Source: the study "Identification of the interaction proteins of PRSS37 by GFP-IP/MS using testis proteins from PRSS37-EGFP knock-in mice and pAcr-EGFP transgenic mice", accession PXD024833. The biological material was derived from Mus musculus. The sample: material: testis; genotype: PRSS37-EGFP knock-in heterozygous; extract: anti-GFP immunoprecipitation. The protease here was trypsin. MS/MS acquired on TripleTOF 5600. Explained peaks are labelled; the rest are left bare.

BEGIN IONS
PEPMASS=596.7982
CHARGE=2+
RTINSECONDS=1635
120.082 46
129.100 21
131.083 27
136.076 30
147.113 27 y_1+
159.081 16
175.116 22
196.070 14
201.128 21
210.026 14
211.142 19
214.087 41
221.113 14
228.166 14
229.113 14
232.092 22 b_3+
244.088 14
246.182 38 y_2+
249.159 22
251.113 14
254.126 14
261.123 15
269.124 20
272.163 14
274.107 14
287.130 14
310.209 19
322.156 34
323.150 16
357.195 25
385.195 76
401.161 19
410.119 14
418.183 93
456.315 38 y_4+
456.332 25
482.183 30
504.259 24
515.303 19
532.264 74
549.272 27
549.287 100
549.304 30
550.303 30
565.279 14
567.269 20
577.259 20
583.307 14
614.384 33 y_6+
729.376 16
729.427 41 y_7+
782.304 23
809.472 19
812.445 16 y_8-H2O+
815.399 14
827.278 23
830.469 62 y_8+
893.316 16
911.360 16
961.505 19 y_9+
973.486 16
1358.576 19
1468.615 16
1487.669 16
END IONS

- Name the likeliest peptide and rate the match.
  #1 GSSMTDGTPLVK - 0.99

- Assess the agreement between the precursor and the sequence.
  The theoretical m/z is 596.7975, which gives an error of +1.1 ppm.

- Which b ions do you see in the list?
  b3.

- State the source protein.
  Intraflagellar transport protein 57 homolog (Ift57, Q8BXG3), residues 364 to 375.